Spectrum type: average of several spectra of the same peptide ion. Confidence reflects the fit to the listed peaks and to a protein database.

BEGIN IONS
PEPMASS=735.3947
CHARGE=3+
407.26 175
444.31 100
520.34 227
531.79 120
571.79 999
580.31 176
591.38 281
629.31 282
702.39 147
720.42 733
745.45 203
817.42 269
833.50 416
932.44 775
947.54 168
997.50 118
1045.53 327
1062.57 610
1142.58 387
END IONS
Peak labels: b4+ = 407.26 | y4+ = 444.31 | b5+ = 520.34 | y10++ = 571.79 | b6+ = 591.38 | y11++ = 629.31 | y6+ = 702.39 | b7+ = 720.42 | y7+ = 817.42 | b8+ = 833.50 | y8+ = 932.44 | b9+ = 947.54 | y18++ = 997.50 | y9+ = 1045.53 | b10+ = 1062.57 | y10+ = 1142.58
Call: IPPVLAELNDPLDDEEIIAK (98%)
Elemental formula: C99H162N22O34; Share of listed intensity explained: 92%; Bonds covered: 13 of 19; Stretches of unproven order: I1-P2, P3-V4, I17-K20

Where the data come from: Species of origin: Zea mays. Acquired with CID fragmentation.